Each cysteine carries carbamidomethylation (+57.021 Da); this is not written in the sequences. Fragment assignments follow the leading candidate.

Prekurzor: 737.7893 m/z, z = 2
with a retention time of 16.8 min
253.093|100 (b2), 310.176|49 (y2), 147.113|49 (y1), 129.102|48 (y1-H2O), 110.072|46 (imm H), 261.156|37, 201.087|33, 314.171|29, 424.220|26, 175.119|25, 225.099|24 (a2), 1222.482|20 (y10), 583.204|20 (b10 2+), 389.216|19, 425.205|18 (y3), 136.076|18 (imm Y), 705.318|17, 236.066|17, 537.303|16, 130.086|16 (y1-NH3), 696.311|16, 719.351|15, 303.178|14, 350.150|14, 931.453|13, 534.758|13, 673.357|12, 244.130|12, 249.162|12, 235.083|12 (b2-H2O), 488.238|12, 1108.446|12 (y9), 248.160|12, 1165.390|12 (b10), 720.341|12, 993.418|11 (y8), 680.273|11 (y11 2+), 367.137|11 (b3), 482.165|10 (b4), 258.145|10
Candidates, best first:
- DHNDGN(+0.98)CHVDYK, 90%
Modifications: deamidation on N6 | Elemental formula: C59H83N19O24S | Theoretical neutral mass: 1473.5579 Da | Error: +4.2 ppm | Backbone bonds with an ion: 7 of 11 | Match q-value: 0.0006 | Species: Caenorhabditis elegans

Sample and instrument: Species in the dataset: Caenorhabditis elegans and Homo sapiens. Enzymatic digestion was performed using trypsin. Spectra from Q Exactive HF, fragmentation method HCD.